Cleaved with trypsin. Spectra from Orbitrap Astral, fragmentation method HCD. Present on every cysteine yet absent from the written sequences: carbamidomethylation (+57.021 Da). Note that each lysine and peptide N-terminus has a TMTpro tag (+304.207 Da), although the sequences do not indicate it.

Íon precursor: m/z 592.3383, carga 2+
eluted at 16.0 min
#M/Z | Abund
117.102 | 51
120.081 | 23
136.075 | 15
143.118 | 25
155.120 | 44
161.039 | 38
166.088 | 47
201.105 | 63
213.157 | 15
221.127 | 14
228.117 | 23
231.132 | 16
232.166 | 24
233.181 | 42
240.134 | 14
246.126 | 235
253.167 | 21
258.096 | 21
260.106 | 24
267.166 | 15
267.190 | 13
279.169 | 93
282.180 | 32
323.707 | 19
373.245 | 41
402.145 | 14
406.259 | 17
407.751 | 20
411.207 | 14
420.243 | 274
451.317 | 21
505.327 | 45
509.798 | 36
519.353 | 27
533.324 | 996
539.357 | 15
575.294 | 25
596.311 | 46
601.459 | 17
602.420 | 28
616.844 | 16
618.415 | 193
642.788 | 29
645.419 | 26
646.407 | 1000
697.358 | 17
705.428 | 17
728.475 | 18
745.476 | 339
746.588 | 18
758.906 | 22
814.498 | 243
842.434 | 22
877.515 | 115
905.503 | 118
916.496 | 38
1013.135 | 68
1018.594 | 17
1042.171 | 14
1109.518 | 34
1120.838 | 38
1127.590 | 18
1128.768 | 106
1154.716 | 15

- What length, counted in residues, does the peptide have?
  Residues: 7.

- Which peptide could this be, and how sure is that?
    DLIVCLF	firm

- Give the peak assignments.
  * 166.088 = y1
* 279.169 = y2
* 420.243 = b1
* 533.324 = b2
* 646.407 = b3
* 745.476 = b4
* 905.503 = b5
* 1018.594 = b6
* 505.327 = a2
* 618.415 = a3
* 877.515 = a5
* 213.157 = int(IV)
* 260.106 = int(VC)
* 120.081 = Imm-F

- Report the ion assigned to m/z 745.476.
  At m/z 745.476: b4, corresponding to the first 4 residues (DLIV), charge 1+.

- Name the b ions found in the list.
  b1, b2, b3, b4, b5 and b6.